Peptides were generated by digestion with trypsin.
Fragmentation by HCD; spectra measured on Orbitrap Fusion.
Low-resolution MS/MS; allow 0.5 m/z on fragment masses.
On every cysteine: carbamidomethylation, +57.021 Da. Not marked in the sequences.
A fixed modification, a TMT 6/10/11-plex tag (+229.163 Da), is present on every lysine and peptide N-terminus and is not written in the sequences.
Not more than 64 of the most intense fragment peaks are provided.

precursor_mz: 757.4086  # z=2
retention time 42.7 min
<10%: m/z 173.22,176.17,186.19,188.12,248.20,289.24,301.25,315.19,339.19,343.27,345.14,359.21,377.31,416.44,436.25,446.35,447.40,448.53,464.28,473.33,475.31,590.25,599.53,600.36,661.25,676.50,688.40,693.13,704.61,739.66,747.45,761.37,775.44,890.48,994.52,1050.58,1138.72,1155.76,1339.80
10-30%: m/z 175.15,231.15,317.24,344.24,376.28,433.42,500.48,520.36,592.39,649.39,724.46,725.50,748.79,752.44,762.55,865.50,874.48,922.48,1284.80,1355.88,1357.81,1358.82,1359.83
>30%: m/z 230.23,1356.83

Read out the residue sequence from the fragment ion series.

The precursor, m/z 757.4086 with charge state 2+, has neutral mass 1512.803 Da.

The y-ion series, read from the C-terminus, with a start of 19.018 (water plus a proton):
y1 376.28: +357.26 = K(+229.16)
y2 433.42: +57.14 = G
y3 520.36: +86.94 = S
y4 649.39: +129.03 = E
y5 762.55: +113.16 = L/I
y6 922.48: +159.93 = C(+57.02)
y7 1050.58: +128.10 = Q
From the last y ion to the intact peptide (MH+): 463.23 = a gap that fits A + Y, or F + S, or H + P, or M(+15.99) + S, after taking off the terminal +229.16 (order open)

b series (read from the N-terminus; start 1.007, a proton):
b1 317.24: +316.23 = S with the terminal +229.16
b2 464.28: +147.04 = F
b3 592.39: +128.11 = Q
b4 752.44: +160.05 = C(+57.02)
b5 865.50: +113.06 = L/I
b6 994.52: +129.02 = E
b8 1138.72: +144.20 = a gap that fits G + S (order open)
Last b ion to MH+ minus water: 357.08 = K(+229.16)

The peptide in the match is SFQCIESGK, at 1512.801 Da by calculation. The steps do not tell L from I, so the letters chosen there are not shown by the ladders.

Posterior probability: 99%
Annotation:
mz,ion
289.24,a1+
317.24,b1+
359.21,y1-NH3+
376.28,y1+
377.31,y1+ iso1
416.44,y2-NH3+
433.42,y2+
436.25,a2+
446.35,b2-H2O+
464.28,b2+
520.36,y3+
592.39,b3+
599.53,y8++
649.39,y4+
752.44,b4+
762.55,y5+
865.50,b5+
922.48,y6+
994.52,b6+
1050.58,y7+
1138.72,b8+